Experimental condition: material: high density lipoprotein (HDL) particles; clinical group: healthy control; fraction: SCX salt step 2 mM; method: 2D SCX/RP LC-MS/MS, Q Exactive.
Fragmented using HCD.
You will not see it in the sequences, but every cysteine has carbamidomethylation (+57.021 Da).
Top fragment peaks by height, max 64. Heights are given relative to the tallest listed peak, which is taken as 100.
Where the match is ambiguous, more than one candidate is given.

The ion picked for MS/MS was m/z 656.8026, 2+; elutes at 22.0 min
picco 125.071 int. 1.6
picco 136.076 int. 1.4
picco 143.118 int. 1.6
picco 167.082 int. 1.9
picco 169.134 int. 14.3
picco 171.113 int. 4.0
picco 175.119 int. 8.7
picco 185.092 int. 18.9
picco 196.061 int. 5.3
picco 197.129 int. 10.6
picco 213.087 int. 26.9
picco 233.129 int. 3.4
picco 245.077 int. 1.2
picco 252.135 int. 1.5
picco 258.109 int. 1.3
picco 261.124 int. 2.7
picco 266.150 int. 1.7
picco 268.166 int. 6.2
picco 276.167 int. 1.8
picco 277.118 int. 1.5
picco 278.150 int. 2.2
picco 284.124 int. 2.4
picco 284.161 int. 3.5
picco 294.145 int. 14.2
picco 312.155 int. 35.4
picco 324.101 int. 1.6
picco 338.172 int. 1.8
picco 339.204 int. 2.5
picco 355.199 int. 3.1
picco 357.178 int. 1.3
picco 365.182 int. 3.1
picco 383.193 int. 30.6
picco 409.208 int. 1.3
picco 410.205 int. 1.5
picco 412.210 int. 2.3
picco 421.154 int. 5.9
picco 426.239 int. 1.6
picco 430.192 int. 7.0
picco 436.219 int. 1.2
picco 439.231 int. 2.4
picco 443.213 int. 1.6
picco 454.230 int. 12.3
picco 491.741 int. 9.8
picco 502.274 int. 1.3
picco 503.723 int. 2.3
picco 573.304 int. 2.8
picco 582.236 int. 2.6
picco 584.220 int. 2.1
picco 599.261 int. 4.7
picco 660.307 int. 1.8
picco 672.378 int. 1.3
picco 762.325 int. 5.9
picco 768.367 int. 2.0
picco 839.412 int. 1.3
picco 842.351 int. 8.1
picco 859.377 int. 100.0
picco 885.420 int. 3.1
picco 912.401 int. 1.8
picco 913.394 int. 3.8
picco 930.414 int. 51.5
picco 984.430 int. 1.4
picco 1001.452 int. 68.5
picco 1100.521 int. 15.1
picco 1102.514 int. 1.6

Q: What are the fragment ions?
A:
mz,ion
175.119,y1
276.167,y2
439.231,y3
599.261,y4
762.325,y5
859.377,y6
430.192,y6++
930.414,y7
1001.452,y8
1100.521,y9
213.087,b2
312.155,b3
383.193,b4
454.230,b5
582.236,y4-NH3
842.351,y6-NH3
912.401,y7-H2O
913.394,y7-NH3
984.430,y8-NH3
294.145,b3-H2O
365.182,b4-H2O
436.219,b5-H2O
185.092,a2
284.161,a3
355.199,a4
143.118,int. VA-CO
169.134,int. PV-CO
171.113,int. VA
197.129,int. PV
233.129,int. PY-CO
261.124,int. PY
268.166,int. PVA
324.101,int. YC
339.204,int. PVAA
421.154,int. PYC
584.220,int. PYCY
136.076,imm(Y)

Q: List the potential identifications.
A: DPVAAPYCYTR - near certain

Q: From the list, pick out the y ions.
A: y1, y2, y3, y4, y5, y6, y7, y8 and y9.

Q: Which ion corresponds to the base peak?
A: What appears at m/z 859.377 is y6, namely the last 6 residues (PYCYTR), charge 1+.